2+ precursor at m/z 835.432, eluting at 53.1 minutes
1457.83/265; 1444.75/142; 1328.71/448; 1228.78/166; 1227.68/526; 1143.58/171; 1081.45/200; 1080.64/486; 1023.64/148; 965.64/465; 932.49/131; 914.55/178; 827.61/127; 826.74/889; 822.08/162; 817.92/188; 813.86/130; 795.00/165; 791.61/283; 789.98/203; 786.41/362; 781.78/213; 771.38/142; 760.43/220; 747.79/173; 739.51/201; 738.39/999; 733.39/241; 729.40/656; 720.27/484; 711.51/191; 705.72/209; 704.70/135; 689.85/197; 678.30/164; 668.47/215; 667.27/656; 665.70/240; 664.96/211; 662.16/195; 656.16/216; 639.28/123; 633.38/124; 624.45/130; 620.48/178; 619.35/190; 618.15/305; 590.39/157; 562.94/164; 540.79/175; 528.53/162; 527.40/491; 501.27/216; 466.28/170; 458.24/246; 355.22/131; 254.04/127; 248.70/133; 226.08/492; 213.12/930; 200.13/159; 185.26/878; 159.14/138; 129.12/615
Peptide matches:
* VLETFDNIASNYRK (99%)
PTMs: none
Share of listed intensity explained: 52%
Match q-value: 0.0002
Order not fixed by the main ion series: V1-L2, N7-I8, S10-N11, Y12-K14
Interpreted peaks: y(3) = 466.28 | y(5) = 667.27 | y(6) = 738.39 | y(8) = 965.64 | y(9) = 1080.64 | y(9)++ = 540.79 | y(10) = 1227.68 | y(11) = 1328.71 | y(11)++ = 664.96 | y(12) = 1457.83 | y(12)++ = 729.40 | b(2) = 213.12 | b(5) = 590.39 | b(8) = 932.49 | y(1)-H2O = 129.12 | b(8)-H2O = 914.55 | a(2) = 185.26 | p-H2O++ = 826.74 | y(6) M+1 = 739.51 | y(9) M+1 = 1081.45 | y(10) M+1 = 1228.78

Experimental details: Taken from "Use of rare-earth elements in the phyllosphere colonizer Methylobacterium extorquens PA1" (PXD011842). Taxonomy: Methylorubrum extorquens PA1. Experimental condition: strain: PA1; material: bacterial cells. The proteins were cleaved with trypsin. The mass spectrometer used was Orbitrap Fusion, with HCD as the fragmentation method. Expect fragment mass errors of up to 0.5 m/z.